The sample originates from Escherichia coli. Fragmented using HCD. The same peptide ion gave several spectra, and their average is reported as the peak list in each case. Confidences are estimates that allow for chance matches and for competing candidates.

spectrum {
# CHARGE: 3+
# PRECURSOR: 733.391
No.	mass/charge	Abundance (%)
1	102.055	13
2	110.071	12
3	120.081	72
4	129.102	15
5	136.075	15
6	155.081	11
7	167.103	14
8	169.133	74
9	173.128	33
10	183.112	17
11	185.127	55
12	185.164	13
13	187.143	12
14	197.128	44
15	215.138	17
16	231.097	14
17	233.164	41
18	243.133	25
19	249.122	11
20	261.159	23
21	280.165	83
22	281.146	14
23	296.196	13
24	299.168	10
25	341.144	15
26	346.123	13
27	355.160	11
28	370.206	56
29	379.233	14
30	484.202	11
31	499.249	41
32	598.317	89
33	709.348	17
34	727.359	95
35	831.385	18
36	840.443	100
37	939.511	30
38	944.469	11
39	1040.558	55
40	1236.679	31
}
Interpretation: IFTEDGVSIPVTVIEVEANR[Label:13C(6)15N(4)] [0.99]
Modifications: a heavy SILAC label on R20 | Chemical formula: C91[13C]6H158N20[15N]4O33 | Matched intensity: 76% | Cleavages seen: 11 of 19 | Protein match: Large ribosomal subunit protein uL3 (rplC, P60438) | Position in protein: 14-33
Annotation: 102.055: Imm-E | 120.081: Imm-F | 169.133: internal PV-CO | 185.127: y1 | 197.128: internal PV | 215.138: internal IE-CO | 231.097: internal TE | 233.164: a2 | 243.133: internal IE | 249.122: internal FT | 261.159: b2 | 299.168: y2 | 346.123: internal TED | 370.206: y3 | 499.249: y4 | 598.317: y5 | 709.348: y6-H2O | 727.359: y6 | 831.385: b8-H2O | 840.443: y7 | 939.511: y8 | 944.469: b9-H2O | 1040.558: y9 | 1236.679: y11